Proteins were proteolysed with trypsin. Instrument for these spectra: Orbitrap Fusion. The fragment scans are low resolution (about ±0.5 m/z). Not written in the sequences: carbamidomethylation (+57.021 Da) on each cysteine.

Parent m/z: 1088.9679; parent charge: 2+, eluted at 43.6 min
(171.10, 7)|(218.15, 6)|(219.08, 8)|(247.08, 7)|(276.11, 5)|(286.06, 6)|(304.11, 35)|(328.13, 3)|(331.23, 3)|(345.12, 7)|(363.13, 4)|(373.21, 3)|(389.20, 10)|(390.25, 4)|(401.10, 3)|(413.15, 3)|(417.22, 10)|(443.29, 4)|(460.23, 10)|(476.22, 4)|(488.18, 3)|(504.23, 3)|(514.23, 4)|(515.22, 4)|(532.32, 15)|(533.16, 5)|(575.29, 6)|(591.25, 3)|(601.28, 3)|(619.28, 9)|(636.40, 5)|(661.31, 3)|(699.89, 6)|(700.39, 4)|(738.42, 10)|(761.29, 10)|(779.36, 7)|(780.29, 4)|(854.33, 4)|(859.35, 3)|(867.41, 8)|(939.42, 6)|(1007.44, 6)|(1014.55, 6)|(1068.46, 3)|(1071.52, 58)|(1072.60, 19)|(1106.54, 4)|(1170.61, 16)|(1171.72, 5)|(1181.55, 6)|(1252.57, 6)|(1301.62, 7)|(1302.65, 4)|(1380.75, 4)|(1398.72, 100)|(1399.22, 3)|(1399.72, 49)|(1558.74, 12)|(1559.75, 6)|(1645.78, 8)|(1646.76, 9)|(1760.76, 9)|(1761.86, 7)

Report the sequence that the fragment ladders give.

Neutral precursor mass: 2175.921 Da, from m/z 1088.9679 at charge 2+.

In the y series, reading runs from the C-terminus and begins at water plus a proton (19.018):
y2 218.15: +199.13 = maybe A + K/Q; order not shown
y3 331.23: +113.08 = L/I
y4 460.23: +129.00 = E
y5 575.29: +115.06 = D
y6 738.42: +163.13 = Y
y7 867.41: +128.99 = E
y8 1014.55: +147.14 = F
y9 1071.52: +56.97 = G
y10 1170.61: +99.09 = V
y11 1301.62: +131.01 = M
y12 1398.72: +97.10 = P
y13 1558.74: +160.02 = C(+57.02)
y14 1645.78: +87.04 = S
y15 1760.76: +114.98 = D
Taking the last y ion from MH+ leaves 416.17 = residues not identified by this step

From the N-terminus, the b series, with one proton (1.007) as its origin:
b2 247.08: +246.07 = maybe D + M, or F + V, or M(+15.99) + V; order not shown
b3 304.11: +57.03 = G
b4 417.22: +113.11 = L/I
b5 532.32: +115.10 = D
b6 619.28: +86.96 = S
b7 779.36: +160.08 = C(+57.02)
b9 1007.44: +228.08 = maybe D + L/I, or E + V, or M + P, or N + N; order not shown
b10 1106.54: +99.10 = V

These singly charged ions give only part of the sequence: (246.07 Da)GLDSCPMVGFEYDEL(199.13 Da). L = Leu or Ile.

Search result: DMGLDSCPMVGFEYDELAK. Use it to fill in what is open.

246.07: DM, 246.067 by calculation
199.13: AK, 199.132 by calculation
Its calculated mass is 2175.916 Da, and the precursor gives 2175.921.

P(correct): 0.99
Identified fragments:
y2+ 218.15
a2+ 219.08
b2+ 247.08
a3+ 276.11
b3-H2O+ 286.06
b3+ 304.11
y3+ 331.23
a4+ 389.20
b4+ 417.22
y4-NH3+ 443.29
y4+ 460.23
a5+ 504.23
b5-H2O+ 514.23
b5-NH3+ 515.22
b5+ 532.32
b5+ iso1 533.16
y5+ 575.29
a6+ 591.25
b6-H2O+ 601.28
b6+ 619.28
y12++ 699.89
y6+ 738.42
b7-H2O+ 761.29
b7+ 779.36
b7+ iso1 780.29
y7+ 867.41
b9+ 1007.44
y8+ 1014.55
y9+ 1071.52
y9+ iso1 1072.60
b10+ 1106.54
y10+ 1170.61
y10+ iso1 1171.72
y11+ 1301.62
y11+ iso1 1302.65
y12-H2O+ 1380.75
y12+ 1398.72
y13+ 1558.74
y13+ iso1 1559.75
y14+ 1645.78
y14+ iso1 1646.76
y15+ 1760.76
y15+ iso1 1761.86